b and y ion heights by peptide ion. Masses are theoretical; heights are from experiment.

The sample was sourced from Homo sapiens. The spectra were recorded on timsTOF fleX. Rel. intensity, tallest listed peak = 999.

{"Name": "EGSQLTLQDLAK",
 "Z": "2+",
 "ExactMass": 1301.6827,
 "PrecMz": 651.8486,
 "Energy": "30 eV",
 "data": [[402.162, 84, "b4"], [446.261, 887, "y4"], [515.246, 681, "b5"], [574.320, 243, "y5"], [687.404, 486, "y6"], [788.451, 999, "y7"], [857.436, 532, "b8"], [901.535, 196, "y8"], [1029.594, 224, "y9"], [1085.547, 392, "b10"]]}

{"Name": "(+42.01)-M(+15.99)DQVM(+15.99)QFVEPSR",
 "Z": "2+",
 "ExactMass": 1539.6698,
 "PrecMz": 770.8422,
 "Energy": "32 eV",
 "data": [[359.204, 540, "y3"], [433.139, 540, "b3"], [488.246, 658, "y4"], [532.207, 811, "b4"], [587.315, 306, "y5"], [679.243, 599, "b5"], [734.383, 999, "y6"], [807.301, 329, "b6"], [862.442, 717, "y7"], [954.370, 694, "b7"], [1009.477, 282, "y8"], [1053.438, 223, "b8"], [1108.546, 247, "y9"], [1182.481, 694, "b9"], [1236.604, 447, "y10"], [1351.631, 564, "y11"]]}

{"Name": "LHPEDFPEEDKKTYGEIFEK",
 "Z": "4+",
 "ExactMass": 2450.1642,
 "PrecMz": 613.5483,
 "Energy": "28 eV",
 "data": [[251.150, 431, "b2"], [536.308, 171, "y4"], [557.793, 520, "y9^2+"], [592.273, 664, "b5"], [621.840, 445, "y10^2+"], [679.354, 637, "y11^2+"], [722.372, 356, "y6"], [739.341, 999, "b6"], [743.875, 609, "y12^2+"], [783.875, 657, "b13^2+"], [808.396, 472, "y13^2+"], [836.394, 438, "b7"], [856.923, 356, "y14^2+"], [865.407, 260, "b14^2+"], [885.435, 96, "y7"], [965.436, 335, "b8"], [987.970, 397, "y16^2+"], [1014.981, 383, "b17^2+"], [1052.491, 410, "y17^2+"], [1114.578, 164, "y9"], [1357.700, 68, "y11"]]}

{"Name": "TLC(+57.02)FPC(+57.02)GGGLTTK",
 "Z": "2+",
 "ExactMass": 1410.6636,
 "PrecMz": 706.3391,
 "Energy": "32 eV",
 "data": [[375.170, 240, "b3"], [522.238, 283, "b4"], [576.335, 138, "y6"], [619.291, 153, "b5"], [633.357, 236, "y7"], [779.321, 236, "b6"], [793.387, 98, "y8"], [890.440, 999, "y9"], [1037.508, 555, "y10"], [1197.539, 150, "y11"], [1265.565, 208, "b12"], [1310.623, 79, "y12"]]}

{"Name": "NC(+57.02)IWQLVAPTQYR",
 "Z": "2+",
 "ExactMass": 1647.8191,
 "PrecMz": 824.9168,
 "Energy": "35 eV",
 "data": [[574.244, 604, "b4"], [664.341, 407, "y5"], [702.303, 308, "b5"], [735.378, 999, "y6"], [815.387, 506, "b6"], [834.447, 604, "y7"], [914.455, 271, "b7"], [947.531, 617, "y8"], [985.492, 345, "b8"], [1075.589, 814, "y9"], [1261.669, 679, "y10"]]}

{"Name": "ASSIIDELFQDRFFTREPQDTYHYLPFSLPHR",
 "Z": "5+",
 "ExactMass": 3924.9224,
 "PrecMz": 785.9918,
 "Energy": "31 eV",
 "data": [[246.108, 685, "b3"], [359.193, 264, "b4"], [409.231, 539, "y3"], [472.277, 401, "b5"], [483.780, 725, "y8^2+"], [522.315, 666, "y4"], [609.347, 666, "y5"], [853.468, 999, "y7"], [966.552, 431, "y8"], [1028.510, 294, "b17^2+"]]}

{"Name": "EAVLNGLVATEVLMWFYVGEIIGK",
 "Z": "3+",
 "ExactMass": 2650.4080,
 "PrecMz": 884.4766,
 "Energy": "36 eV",
 "data": [[559.345, 547, "y5"], [616.366, 762, "y6"], [715.435, 286, "y7"], [796.456, 999, "b8"], [878.498, 547, "y8"], [1025.567, 583, "y9"], [1097.584, 547, "b11"], [1196.652, 607, "b12"], [1211.646, 345, "y10"], [1342.686, 119, "y11"], [1440.777, 250, "b14"]]}

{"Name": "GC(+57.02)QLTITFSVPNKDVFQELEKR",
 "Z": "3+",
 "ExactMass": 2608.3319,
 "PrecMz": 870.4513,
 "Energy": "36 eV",
 "data": [[303.214, 110, "y2"], [346.118, 270, "b3"], [459.202, 375, "b4"], [524.793, 445, "y8^2+"], [560.250, 415, "b5"], [646.354, 260, "y10^2+"], [673.334, 475, "b6"], [674.383, 110, "y5"], [751.902, 375, "y12^2+"], [774.381, 330, "b7"], [801.436, 360, "y13^2+"], [802.442, 265, "y6"], [844.952, 370, "y14^2+"], [918.486, 999, "y15^2+"], [969.010, 575, "y16^2+"], [1008.482, 85, "b9"], [1025.552, 899, "y17^2+"], [1076.076, 435, "y18^2+"], [1107.550, 260, "b10"], [1132.618, 65, "y19^2+"], [1196.647, 355, "y20^2+"], [1405.743, 210, "y11"]]}

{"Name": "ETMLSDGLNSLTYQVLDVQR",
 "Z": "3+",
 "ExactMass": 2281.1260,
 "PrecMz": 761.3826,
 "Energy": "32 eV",
 "data": [[231.098, 605, "b2"], [303.178, 547, "y2"], [362.138, 490, "b3"], [402.246, 663, "y3"], [429.246, 749, "y7^2+"], [475.222, 96, "b4"], [510.777, 797, "y8^2+"], [517.273, 999, "y4"], [561.301, 471, "y9^2+"], [562.254, 624, "b5"], [630.357, 903, "y5"], [661.359, 375, "y11^2+"], [718.381, 567, "y12^2+"], [729.425, 557, "y6"], [734.303, 471, "b7"], [774.923, 567, "y13^2+"], [847.387, 538, "b8"], [857.484, 807, "y7"], [860.947, 480, "y15^2+"], [904.463, 788, "y16^2+"], [961.005, 624, "y17^2+"], [961.430, 183, "b9"], [1020.547, 106, "y8"], [1048.462, 403, "b10"], [1121.595, 577, "y9"], [1161.546, 96, "b11"], [1262.593, 279, "b12"]]}

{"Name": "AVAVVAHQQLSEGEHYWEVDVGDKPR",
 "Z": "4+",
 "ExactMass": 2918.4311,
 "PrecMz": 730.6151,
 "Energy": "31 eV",
 "data": [[336.195, 999, "y6^2+"], [341.218, 495, "b4"], [393.709, 628, "y7^2+"], [400.267, 681, "y3"], [509.296, 628, "b10^2+"], [572.315, 318, "y5"], [600.804, 371, "y10^2+"], [671.383, 407, "y6"], [682.336, 566, "y11^2+"], [750.865, 699, "y12^2+"], [786.410, 327, "y7"], [843.897, 407, "y14^2+"], [860.426, 849, "b16^2+"], [885.479, 398, "y8"], [908.418, 80, "y15^2+"], [951.935, 530, "y16^2+"], [953.466, 539, "b17^2+"], [1014.521, 645, "y9"], [1072.506, 752, "y18^2+"], [1125.035, 964, "b20^2+"], [1136.535, 345, "y19^2+"], [1200.601, 354, "y10"], [1363.664, 389, "y11"]]}

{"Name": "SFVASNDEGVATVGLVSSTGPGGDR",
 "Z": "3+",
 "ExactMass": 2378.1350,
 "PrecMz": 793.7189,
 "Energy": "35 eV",
 "data": [[405.213, 323, "b4"], [501.242, 793, "y5"], [558.263, 999, "y6"], [659.311, 617, "y7"], [746.343, 754, "y8"], [833.375, 715, "y9"], [932.443, 500, "y10"], [1023.490, 627, "y22^2+"], [1102.549, 519, "y12"], [1277.601, 255, "b13"], [1373.702, 206, "y15"]]}

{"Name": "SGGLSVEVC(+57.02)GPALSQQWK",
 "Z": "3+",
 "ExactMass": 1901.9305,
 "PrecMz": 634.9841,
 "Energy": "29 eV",
 "data": [[333.192, 462, "y2"], [402.198, 246, "b5"], [461.251, 336, "y3"], [479.261, 999, "y8^2+"], [501.267, 186, "b6"], [507.772, 261, "y9^2+"], [587.787, 723, "y10^2+"], [589.309, 403, "y4"], [630.309, 432, "b7"], [637.322, 552, "y11^2+"], [676.341, 485, "y5"], [729.378, 149, "b8"], [751.377, 410, "y13^2+"], [789.425, 380, "y6"], [860.462, 395, "y7"], [889.408, 164, "b9"], [946.430, 246, "b10"], [957.515, 283, "y8"], [1014.537, 320, "y9"], [1114.520, 142, "b12"]]}

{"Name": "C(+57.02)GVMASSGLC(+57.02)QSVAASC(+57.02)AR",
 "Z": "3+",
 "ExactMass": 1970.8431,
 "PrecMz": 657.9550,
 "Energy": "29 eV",
 "data": [[317.128, 168, "b3"], [406.187, 168, "y3"], [448.168, 284, "b4"], [493.219, 254, "y4"], [519.205, 43, "b5"], [555.245, 469, "y10^2+"], [564.256, 271, "y5"], [606.237, 168, "b6"], [635.293, 999, "y6"], [640.298, 211, "y12^2+"], [693.269, 301, "b7"], [734.361, 405, "y7"], [750.291, 500, "b8"], [762.848, 396, "y15^2+"], [821.393, 388, "y8"], [828.369, 224, "y16^2+"], [863.375, 284, "b9"], [949.452, 409, "y9"], [1023.406, 82, "b10"], [1109.483, 82, "y10"], [1238.496, 138, "b12"]]}